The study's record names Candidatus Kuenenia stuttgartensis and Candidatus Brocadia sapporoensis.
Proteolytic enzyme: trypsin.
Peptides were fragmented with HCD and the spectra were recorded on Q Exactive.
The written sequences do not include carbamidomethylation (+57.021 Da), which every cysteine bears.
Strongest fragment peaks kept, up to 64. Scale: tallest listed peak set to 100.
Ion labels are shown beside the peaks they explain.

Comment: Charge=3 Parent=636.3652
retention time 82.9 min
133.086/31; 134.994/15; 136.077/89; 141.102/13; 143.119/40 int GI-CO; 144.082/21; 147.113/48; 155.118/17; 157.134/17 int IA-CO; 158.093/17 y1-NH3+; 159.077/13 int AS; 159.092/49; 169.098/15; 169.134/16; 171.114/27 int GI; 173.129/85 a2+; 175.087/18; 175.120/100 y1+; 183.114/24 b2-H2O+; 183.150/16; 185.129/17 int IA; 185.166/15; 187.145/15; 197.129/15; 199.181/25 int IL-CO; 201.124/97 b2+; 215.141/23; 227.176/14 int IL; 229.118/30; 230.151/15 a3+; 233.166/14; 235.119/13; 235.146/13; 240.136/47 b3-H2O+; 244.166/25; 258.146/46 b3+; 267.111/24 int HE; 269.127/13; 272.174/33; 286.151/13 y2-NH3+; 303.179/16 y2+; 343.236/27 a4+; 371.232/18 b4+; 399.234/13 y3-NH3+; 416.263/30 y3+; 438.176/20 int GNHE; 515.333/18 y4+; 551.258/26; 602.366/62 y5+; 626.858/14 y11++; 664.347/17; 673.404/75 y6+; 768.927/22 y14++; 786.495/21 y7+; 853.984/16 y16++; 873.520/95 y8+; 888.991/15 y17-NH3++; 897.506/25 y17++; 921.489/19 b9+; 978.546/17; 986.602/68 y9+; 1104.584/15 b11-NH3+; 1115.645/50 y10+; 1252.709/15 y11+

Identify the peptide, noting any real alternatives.
#1 ISGILGNHEISIASVIQR (prob. 99%)

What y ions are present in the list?
y1, y2, y3, y4, y5, y6, y7, y8, y9, y10, y11, y14, y16 and y17.